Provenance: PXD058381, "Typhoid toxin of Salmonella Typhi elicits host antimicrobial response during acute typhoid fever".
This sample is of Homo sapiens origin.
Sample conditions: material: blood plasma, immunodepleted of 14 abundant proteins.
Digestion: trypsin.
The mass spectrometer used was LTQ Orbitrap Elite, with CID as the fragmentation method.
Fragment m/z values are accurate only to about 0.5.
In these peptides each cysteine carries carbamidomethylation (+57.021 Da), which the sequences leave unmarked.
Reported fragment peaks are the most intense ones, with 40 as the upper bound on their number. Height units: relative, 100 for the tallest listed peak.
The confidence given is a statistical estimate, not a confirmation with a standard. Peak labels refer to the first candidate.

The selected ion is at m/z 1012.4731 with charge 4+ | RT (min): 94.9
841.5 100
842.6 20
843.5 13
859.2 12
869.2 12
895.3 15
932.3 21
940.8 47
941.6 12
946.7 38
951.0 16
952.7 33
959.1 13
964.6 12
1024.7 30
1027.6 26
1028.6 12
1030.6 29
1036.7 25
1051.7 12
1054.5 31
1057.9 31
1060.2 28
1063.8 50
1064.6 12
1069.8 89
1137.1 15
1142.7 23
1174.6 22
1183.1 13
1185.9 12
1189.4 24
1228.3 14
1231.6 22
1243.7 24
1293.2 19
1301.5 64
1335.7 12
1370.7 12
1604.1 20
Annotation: y(7) 841.5 | y(8) 940.8 | y(9) 1027.6 | y(10) 1174.6 | b(21)^2 1185.9 | b(23)^2 1293.2 | b(29)^3 1036.7 | b(30)^2 1604.1 | b(30)^3 1069.8 | y(11)-H2O 1243.7 | b(9)-NH3 1054.5 | y(7) 13C 842.6 | y(8) 13C 941.6
Ranking: {"TDFYKDLTSLGHNENQQGSFSSQGGSSFSVPIFYSSK": 0.90}
Monoisotopic mass: 4045.8606 Da
Precursor mass error: +0.7 ppm
Share of listed intensity explained: 43%
Bonds covered: 6 of 36
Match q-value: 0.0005
Neutral mass: 4045.863 Da